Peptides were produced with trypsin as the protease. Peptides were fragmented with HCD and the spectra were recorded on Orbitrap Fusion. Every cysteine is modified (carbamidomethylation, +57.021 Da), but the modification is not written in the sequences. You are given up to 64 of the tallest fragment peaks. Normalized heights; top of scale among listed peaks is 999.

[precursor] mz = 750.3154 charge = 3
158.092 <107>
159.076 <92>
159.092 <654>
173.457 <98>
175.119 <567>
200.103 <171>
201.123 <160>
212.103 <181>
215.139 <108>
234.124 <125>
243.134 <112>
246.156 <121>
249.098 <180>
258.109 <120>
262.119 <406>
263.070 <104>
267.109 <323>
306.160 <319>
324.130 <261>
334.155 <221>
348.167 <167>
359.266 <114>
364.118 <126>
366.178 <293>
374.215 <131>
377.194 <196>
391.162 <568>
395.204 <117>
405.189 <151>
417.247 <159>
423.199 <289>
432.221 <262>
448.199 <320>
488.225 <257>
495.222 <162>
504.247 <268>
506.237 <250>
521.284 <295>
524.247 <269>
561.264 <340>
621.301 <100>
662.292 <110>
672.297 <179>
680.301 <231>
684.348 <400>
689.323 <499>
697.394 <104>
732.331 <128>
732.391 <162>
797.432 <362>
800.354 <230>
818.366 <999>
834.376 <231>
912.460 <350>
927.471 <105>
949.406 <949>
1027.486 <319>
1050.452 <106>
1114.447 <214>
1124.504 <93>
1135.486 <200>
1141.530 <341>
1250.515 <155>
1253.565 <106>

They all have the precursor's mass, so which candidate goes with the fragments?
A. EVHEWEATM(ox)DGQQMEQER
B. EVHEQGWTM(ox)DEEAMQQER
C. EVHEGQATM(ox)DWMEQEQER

Option C, EVHEGQATM(ox)DWMEQEQER. Matching the b and y ions to the spectrum gives 5 for A, 7 for B and 12 for C.

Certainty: firm
Explained peaks: y6+ at 818.366, y7+ at 949.406, W immonium at 159.092, y1+ at 175.119, y5+ at 689.323, y4+ at 561.264, int HE at 267.109, b3+ at 366.178, int VHEG at 423.199, y3+ at 432.221, int HEG at 324.130, b8-H2O+ at 834.376, b6+ at 680.301, y6-H2O+ at 800.354, b10+ at 1114.447, y8+ at 1135.486, int HE-H2O at 249.098, y5-NH3+ at 672.297, int QA at 200.103, b3-H2O+ at 348.167, b4+ at 495.222, a2+ at 201.123, y9+ at 1250.515, int TM(ox)D at 364.118, int EQ at 258.109, b6-H2O+ at 662.292, y1-NH3+ at 158.092, b10-CH4SO+ at 1050.452, int M(ox)D at 263.070
Apparently also in the isolation window: GTAQNDDIYFQAR/2 at m/z 749.85, with b2+ at 159.076, y2+ at 246.156, y3+ at 374.215, y4+ at 521.284, y5+ at 684.348, y6+ at 797.432, y7+ at 912.460, y8+ at 1027.486, y9+ at 1141.530